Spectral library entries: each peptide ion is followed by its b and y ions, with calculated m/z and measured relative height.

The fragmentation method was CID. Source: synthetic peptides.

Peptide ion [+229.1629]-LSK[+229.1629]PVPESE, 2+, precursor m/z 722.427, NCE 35
235.092 20 y2
343.254 90 b1
430.286 50 b2
442.802 80 b4²⁺
461.188 340 y4
492.336 999 b5²⁺
540.863 40 b6²⁺
560.256 10 y5
605.384 999 b7²⁺
648.900 470 b8²⁺
657.309 210 y6
787.544 270 b3
884.597 40 b4
983.665 609 b5
1014.567 50 y7
1101.599 140 y8

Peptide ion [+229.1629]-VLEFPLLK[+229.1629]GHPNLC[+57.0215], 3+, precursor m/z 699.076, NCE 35
292.133 40 y2
329.239 20 b1
406.175 10 y3
442.323 20 b2
503.228 300 y4
527.787 10 y7²⁺
571.365 70 b3
584.329 30 y8²⁺
640.287 529 y5
718.434 50 b4
728.471 140 b9²⁺
762.932 20 y11²⁺
797.000 999 b10²⁺
883.995 40 y13²⁺
902.548 30 b12²⁺
928.570 30 b6
1041.655 20 b7
1054.567 20 y7
1167.651 10 y8

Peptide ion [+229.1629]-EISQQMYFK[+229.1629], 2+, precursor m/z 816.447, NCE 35
359.213 899 b1
376.276 579 y1
472.297 619 b2
523.344 759 y2
559.329 360 b3
686.407 909 y3
687.387 689 b4
817.448 20 y4
945.507 549 y5
946.487 799 b6
1073.565 280 y6
1109.550 659 b7
1160.597 999 y7
1256.618 410 b8
1273.681 549 y8

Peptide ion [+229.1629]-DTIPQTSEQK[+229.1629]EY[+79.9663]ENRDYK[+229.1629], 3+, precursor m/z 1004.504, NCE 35
345.197 10 b1
446.245 10 b2
539.339 30 y2
559.329 30 b3
858.464 10 b11²⁺
955.974 10 y10²⁺
972.520 999 b7
1178.565 60 y14²⁺
1179.573 20 b15²⁺
1227.091 50 y15²⁺
1237.086 40 b16²⁺
1334.157 10 y17²⁺